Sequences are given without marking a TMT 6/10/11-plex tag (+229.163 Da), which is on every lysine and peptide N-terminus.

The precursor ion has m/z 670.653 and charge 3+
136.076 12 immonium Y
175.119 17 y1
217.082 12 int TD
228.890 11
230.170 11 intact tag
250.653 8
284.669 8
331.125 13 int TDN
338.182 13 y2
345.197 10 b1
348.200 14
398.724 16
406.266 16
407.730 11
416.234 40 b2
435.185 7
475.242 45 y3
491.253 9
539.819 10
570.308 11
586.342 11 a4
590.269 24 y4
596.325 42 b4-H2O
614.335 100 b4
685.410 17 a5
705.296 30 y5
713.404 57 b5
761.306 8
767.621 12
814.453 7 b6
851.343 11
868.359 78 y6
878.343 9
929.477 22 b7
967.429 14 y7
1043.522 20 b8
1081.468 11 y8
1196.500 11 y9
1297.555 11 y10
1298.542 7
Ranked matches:
- DAPTVTDNVYDDHYR: firm
PTMs: only the fixed ones; Bonds covered: 13 of 14; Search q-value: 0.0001; Order not fixed by the main ion series: P3-T4

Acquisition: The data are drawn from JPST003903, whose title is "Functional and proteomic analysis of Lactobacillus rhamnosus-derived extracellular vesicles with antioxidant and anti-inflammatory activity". Sample source (organism): Lacticaseibacillus rhamnosus. The sample: strain: BS-Pro-8 (KCTC 15876BP); material: bacterial vesicles (extracellular vesicles and cell-derived vesicles, pooled); method: TMT 6-plex, nano-LC C18, Orbitrap Exploris 480; tmt channels: extracellular vesicles and cell-derived vesicles. Digestion protease: trypsin. Ion dissociation was performed by HCD.